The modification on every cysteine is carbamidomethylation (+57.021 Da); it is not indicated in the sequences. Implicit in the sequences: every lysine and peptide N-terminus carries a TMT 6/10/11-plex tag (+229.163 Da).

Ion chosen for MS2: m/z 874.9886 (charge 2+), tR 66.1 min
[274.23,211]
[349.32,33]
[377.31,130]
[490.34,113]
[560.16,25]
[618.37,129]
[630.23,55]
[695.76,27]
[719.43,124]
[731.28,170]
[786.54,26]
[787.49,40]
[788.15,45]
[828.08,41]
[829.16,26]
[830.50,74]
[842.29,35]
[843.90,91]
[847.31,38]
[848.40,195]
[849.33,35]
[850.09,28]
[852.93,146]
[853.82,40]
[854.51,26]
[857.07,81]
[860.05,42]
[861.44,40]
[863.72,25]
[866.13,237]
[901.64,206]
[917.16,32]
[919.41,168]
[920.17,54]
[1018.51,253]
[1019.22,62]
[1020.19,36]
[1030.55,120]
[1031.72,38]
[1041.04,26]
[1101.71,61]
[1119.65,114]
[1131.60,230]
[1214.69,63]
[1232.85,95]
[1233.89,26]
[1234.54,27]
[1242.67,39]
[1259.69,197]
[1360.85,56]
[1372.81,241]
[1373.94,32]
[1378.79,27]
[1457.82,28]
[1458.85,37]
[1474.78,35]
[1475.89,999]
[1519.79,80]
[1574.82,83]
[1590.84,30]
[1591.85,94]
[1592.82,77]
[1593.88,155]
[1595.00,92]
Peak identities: 274.23 -> y2, 731.28 -> y6, 901.64 -> y8, 1030.55 -> y9, 1131.60 -> y10, 1259.69 -> y11, 1372.81 -> y12, 377.31 -> b1, 490.34 -> b2, 618.37 -> b3, 719.43 -> b4, 848.40 -> b5, 919.41 -> b6, 1018.51 -> b7, 1119.65 -> b8, 1232.85 -> b9, 1360.85 -> b10, 1475.89 -> b11, 1574.82 -> b12, 1242.67 -> y11-NH3, 1101.71 -> b8-H2O, 1214.69 -> b9-H2O, 1457.82 -> b11-H2O, 1458.85 -> b11-NH3, 349.32 -> a1, 866.13 -> p-H2O 2+, 849.33 -> b5 isotope, 1031.72 -> y9 isotope, 1233.89 -> b9 isotope, 1373.94 -> y12 isotope
Candidate: FLQTEAVTLQDVR (near certain)
Modified residues: only the fixed ones
Calculated monoisotopic mass: 1747.9671 Da
Precursor mass error: -2.6 ppm
Share of listed intensity explained: 71%
Bond coverage: 12 of 12
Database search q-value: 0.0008
From protein: DNA (cytosine-5)-methyltransferase 3-like (Dnmt3l, Q9CWR8)
Residues: 337-349
Organism: Mus musculus
Residues the ladder does not order: none

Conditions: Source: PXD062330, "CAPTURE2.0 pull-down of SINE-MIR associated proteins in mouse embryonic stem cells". organism=Mus musculus. Conditions of this sample: strain: embryonic stem cells; material: cells; extract: CAPTURE2.0 biotin pull-down (biotinylated dCas9 with MIR-targeting sgRNAs). The proteins had been digested by trypsin. For these measurements the instrument was Orbitrap Eclipse and fragmentation was done by CID. Fragment masses are of low resolution, good to about 0.5 m/z.